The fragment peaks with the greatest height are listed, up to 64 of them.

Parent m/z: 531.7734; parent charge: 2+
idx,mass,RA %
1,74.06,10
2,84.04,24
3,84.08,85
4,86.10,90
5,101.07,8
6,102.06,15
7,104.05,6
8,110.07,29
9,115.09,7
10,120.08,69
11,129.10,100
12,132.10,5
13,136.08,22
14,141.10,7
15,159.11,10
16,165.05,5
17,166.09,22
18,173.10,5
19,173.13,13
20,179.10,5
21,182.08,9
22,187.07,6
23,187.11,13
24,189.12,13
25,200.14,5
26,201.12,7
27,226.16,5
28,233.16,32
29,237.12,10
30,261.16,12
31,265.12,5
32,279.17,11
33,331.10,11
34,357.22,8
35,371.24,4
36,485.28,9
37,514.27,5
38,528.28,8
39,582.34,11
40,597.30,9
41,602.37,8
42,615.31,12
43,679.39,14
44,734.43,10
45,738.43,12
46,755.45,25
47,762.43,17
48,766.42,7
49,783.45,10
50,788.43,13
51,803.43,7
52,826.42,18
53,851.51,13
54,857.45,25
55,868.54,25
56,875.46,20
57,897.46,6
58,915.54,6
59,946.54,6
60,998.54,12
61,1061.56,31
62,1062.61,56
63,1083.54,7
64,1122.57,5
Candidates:
  SLRQPPM[Oxidation]AF	0.99
Modifications: oxidation on M7
Elemental formula: C47H75N13O13S
Matched intensity: 31%
From protein: Putative P2Y purinoceptor 10 (P2RY10, O00398)
Location: 224-232
Taxon: Homo sapiens
Order not shown by the fragments: S1-L2
Matched peaks:
166.09 → y1
237.12 → y2
201.12 → b2
357.22 → b3
485.28 → b4
582.34 → b5
679.39 → b6
826.42 → b7
897.46 → b8
514.27 → y5-CH4SO
762.43 → b7-CH4SO
173.13 → a2
84.04 → imm(Q-NH3)
86.10 → imm(L/I)
101.07 → imm(Q)
104.05 → imm(M)
120.08 → imm(F)

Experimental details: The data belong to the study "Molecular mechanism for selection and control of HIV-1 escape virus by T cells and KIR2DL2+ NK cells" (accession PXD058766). Species listed for the study: Homo sapiens and Human immunodeficiency virus 1. Experimental condition: strain: CD4.221-C*12:02; material: B lymphoblastoid cells; treatment: HIV-1 NL4-3 PolV472A infection; genotype: virus Pol V472A mutant; time: 3 days post infection; extract: HLA class I peptides (W6/32 immunoprecipitation); fraction: even fraction pool. The peptides were not produced by a protease digestion step. The spectra were recorded on Q Exactive HF.